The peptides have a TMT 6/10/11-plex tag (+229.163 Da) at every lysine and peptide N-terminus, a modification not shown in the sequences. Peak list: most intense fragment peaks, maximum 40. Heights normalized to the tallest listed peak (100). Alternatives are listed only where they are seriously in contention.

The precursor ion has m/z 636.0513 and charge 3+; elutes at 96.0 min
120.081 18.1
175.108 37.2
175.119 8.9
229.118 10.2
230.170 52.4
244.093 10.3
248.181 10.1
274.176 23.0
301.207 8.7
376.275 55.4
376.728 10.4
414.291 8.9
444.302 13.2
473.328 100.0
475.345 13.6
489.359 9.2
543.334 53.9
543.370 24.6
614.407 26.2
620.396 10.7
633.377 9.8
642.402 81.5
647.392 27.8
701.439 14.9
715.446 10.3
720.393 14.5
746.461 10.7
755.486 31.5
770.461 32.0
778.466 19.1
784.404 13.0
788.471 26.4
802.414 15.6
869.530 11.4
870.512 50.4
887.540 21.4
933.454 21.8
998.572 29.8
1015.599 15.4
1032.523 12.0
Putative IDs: {"TLVASSVQIGTFPK": "very strong, 99%"}
Calculated monoisotopic mass: 1905.1341 Da; Organism: Drosophila melanogaster
Ion assignments:
120.081 18.1 Imm-F
175.108 37.2 unassigned
175.119 8.9 unassigned
229.118 10.2 unassigned
230.170 52.4 intact tag
244.093 10.3 unassigned
248.181 10.1 unassigned
274.176 23.0 unassigned
301.207 8.7 unassigned
376.275 55.4 y1
376.728 10.4 unassigned
414.291 8.9 unassigned
444.302 13.2 b2
473.328 100.0 y2
475.345 13.6 unassigned
489.359 9.2 unassigned
543.334 53.9 unassigned
543.370 24.6 b3
614.407 26.2 b4
620.396 10.7 y3
633.377 9.8 unassigned
642.402 81.5 unassigned
647.392 27.8 unassigned
701.439 14.9 b5
715.446 10.3 unassigned
720.393 14.5 unassigned
746.461 10.7 unassigned
755.486 31.5 unassigned
770.461 32.0 b6-H2O
778.466 19.1 y5
784.404 13.0 unassigned
788.471 26.4 b6
802.414 15.6 unassigned
869.530 11.4 b7-H2O
870.512 50.4 unassigned
887.540 21.4 b7
933.454 21.8 unassigned
998.572 29.8 b8-NH3
1015.599 15.4 b8
1032.523 12.0 unassigned

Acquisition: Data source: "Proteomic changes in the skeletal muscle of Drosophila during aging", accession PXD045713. The sample derives from Drosophila melanogaster. The sample: run type: fraction series; strain: w1118; material: thorax (skeletal muscle), male; mixed conditions: age 1 week and 8 weeks; fraction: 13. The sample was digested using trypsin. MS/MS on Orbitrap Fusion, fragmentation by HCD.